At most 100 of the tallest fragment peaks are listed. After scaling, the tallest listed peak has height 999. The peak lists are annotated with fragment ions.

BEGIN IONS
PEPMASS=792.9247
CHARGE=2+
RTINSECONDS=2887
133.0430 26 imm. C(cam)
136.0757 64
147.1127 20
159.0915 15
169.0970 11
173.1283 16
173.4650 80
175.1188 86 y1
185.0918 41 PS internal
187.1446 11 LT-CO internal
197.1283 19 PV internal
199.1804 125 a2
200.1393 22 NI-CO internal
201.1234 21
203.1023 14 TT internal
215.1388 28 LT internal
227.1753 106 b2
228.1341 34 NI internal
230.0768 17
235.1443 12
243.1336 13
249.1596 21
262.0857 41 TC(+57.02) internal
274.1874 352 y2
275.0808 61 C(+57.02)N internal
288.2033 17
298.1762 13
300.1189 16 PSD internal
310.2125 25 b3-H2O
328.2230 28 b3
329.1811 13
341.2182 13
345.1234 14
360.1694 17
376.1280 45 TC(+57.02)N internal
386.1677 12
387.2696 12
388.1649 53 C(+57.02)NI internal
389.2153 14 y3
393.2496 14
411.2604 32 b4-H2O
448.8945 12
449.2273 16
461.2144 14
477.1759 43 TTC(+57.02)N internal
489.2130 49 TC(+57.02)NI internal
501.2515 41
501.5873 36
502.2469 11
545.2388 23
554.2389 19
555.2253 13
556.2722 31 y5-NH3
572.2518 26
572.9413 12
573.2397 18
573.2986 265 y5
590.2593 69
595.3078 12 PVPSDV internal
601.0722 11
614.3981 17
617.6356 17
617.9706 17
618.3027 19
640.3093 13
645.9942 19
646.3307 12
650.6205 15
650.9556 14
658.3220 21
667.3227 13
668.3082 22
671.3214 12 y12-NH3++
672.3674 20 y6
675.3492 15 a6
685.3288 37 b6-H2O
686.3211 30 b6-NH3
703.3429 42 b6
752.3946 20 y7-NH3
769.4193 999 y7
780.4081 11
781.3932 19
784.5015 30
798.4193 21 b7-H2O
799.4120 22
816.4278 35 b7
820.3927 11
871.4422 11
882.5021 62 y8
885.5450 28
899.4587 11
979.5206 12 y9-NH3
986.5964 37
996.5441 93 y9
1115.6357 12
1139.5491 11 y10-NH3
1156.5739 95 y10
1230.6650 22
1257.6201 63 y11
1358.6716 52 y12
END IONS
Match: LLTTC(+57.02)NIPVPSDVR
Assignment confidence: near certain, 99%
Formula: C68H117N19O22S
Calculated mass: 1583.8341 Da
Bonds covered: 11 of 13
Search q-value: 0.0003
Observed mass: 1583.835 Da
Order not fixed by the main ion series: P10-S11

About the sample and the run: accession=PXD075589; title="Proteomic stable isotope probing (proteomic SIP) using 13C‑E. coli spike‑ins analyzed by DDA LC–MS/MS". Recorded for this sample: organism: mouse gut microbiome with Escherichia coli spike-in; material: feces peptides spiked with E. coli peptides; treatment: 13C-labeled E. coli peptide spike-in; dose: 2 atom% 13C. The sample was digested using trypsin. Fragmentation was carried out by HCD, with Orbitrap Fusion as the instrument.